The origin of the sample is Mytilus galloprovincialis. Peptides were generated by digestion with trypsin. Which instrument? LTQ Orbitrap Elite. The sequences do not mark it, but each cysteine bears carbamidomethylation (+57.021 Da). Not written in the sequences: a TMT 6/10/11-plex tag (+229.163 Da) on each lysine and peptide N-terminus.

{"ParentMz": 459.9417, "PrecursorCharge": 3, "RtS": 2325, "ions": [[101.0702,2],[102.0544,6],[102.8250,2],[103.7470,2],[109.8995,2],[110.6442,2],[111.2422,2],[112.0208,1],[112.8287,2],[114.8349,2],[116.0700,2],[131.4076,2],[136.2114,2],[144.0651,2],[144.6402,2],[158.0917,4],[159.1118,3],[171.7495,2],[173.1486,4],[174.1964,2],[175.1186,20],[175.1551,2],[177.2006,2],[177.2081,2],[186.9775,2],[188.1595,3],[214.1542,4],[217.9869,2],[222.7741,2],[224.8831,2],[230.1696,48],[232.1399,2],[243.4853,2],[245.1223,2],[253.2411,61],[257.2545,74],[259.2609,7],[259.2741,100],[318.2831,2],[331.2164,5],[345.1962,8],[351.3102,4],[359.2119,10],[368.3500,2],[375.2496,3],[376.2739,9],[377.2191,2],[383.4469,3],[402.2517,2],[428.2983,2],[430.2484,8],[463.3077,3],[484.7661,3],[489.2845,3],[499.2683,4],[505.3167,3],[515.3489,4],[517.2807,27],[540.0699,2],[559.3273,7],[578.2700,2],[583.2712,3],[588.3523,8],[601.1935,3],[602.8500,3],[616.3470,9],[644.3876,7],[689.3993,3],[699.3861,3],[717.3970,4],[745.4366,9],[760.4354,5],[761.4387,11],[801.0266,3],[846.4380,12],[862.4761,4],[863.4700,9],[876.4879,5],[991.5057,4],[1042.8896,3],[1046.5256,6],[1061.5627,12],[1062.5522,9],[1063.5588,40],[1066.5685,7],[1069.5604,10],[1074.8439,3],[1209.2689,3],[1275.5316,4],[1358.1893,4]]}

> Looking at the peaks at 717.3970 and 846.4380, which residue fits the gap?
Observed 129.0410, residue mass 129.0426, matched to glutamate (E).

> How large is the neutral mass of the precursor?
1376.803 Da. Working: subtract the proton mass 1.00728 from the m/z, then multiply by 3.

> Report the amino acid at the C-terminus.
It is arginine (R).

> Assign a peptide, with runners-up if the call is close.
EASVTEKR (0.98)

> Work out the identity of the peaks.
imm E 102.0544, y1-NH3 158.0917, y1 175.1186, whole tag 230.1696, y3^2+ 331.2164, b1 359.2119, a2 402.2517, b2 430.2484, a3 489.2845, b3-H2O 499.2683, y2-NH3 515.3489, b3 517.2807, a4 588.3523, b4 616.3470, y3-NH3 644.3876, a5 689.3993, b5-H2O 699.3861, b5 717.3970, y4-NH3 745.4366, b6 846.4380

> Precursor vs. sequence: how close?
Theoretical m/z = 459.9416, thus error = +0.3 ppm.

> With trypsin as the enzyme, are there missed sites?
1 in total, after K7.

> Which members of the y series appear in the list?
y1 and y3.

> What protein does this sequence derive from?
Advillin (MGAL_10B091153, A0A8B6C2D1), residues 198 to 205.